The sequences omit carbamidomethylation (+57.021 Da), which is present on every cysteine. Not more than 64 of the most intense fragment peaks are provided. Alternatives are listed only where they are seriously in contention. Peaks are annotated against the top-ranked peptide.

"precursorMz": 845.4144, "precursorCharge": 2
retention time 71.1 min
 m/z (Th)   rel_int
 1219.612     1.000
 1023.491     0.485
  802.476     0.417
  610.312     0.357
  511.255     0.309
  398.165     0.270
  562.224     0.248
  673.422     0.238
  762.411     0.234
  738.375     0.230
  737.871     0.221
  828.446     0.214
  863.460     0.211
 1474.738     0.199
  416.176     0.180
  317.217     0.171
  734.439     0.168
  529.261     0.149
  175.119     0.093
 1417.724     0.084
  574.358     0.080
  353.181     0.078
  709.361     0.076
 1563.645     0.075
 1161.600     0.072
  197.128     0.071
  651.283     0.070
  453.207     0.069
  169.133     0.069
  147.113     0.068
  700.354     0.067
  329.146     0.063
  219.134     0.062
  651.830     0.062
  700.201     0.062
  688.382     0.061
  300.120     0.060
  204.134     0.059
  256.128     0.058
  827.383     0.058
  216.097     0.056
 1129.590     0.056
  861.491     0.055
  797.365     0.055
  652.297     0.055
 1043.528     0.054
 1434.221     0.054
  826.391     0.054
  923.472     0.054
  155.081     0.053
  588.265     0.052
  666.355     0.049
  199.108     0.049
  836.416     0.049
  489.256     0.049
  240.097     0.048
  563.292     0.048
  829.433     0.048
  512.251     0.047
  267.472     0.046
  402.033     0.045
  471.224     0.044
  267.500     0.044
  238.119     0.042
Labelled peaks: 155.081 int GP, 169.133 int PV-CO, 175.119 y1, 197.128 int PV, 199.108 int PT, 216.097 b2, 238.119 int GPT-H2O, 256.128 int GPT, 353.181 int GPTP, 453.207 b5-H2O, 471.224 b5, 512.251 y8²⁺, 610.312 y10²⁺, 651.830 y11-H2O²⁺, 700.354 y12-H2O²⁺, 709.361 y12²⁺, 737.871 y13²⁺, 738.375 y13²⁺ M+1, 762.411 y6, 827.383 b8, 836.416 p-H2O²⁺, 863.460 y7, 1023.491 y8, 1219.612 y10, 1417.724 y12, 1474.738 y13
Suggested sequence: SQGPTPVCTPTFLER
Match confidence: very strong
Matched intensity: 51% | Cleavages seen: 7 of 14 | Organism: Homo sapiens | Observed mass: 1688.814 Da

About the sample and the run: The specimen is from Homo sapiens. The method of fragmentation was HCD.